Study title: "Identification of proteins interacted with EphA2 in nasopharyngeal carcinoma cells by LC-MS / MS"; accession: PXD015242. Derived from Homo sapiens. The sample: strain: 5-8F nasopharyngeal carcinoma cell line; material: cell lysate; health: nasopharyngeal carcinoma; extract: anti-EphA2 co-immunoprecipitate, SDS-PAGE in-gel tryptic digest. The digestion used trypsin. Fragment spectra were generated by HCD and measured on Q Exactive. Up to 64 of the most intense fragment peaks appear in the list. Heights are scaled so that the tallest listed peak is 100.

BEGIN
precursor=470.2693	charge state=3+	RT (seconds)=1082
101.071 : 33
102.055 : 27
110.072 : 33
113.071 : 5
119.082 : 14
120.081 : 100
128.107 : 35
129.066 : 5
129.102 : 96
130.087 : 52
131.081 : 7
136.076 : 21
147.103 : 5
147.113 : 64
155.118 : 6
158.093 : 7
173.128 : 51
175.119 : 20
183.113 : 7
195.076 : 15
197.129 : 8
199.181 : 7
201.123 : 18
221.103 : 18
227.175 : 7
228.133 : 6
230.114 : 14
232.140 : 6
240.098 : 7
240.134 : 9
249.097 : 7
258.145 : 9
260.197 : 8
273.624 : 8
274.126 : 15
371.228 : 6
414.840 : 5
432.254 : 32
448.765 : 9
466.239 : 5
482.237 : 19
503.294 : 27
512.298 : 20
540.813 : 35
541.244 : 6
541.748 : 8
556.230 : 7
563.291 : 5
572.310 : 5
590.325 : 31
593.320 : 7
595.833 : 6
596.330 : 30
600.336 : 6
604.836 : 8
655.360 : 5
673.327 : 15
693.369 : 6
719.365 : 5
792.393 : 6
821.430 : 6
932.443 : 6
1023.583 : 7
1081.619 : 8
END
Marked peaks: imm Q at 101.071; y1-H2O at 129.102; y1-NH3 at 130.087; y1 at 147.113; a2 at 173.128; b2-H2O at 183.113; b2 at 201.123; y2 at 260.197; y3-NH3 at 371.228; y9-H2O^2+ at 503.294; y9^2+ at 512.298; y10^2+ at 540.813; y11-H2O^2+ at 595.833; y11-NH3^2+ at 596.330; y5 at 600.336; y11^2+ at 604.836; y12^2+ at 655.360; y9 at 1023.583
Top hit: VTQGPGLRPDQLK, probability 99%
PTMs: none
Theoretical neutral mass: 1407.7834 Da
Backbone bonds with an ion: 7 of 12
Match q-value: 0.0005
Protein: Unconventional myosin-XVB (MYO15B, Q96JP2)
Location: 2416-2428
Organism: Homo sapiens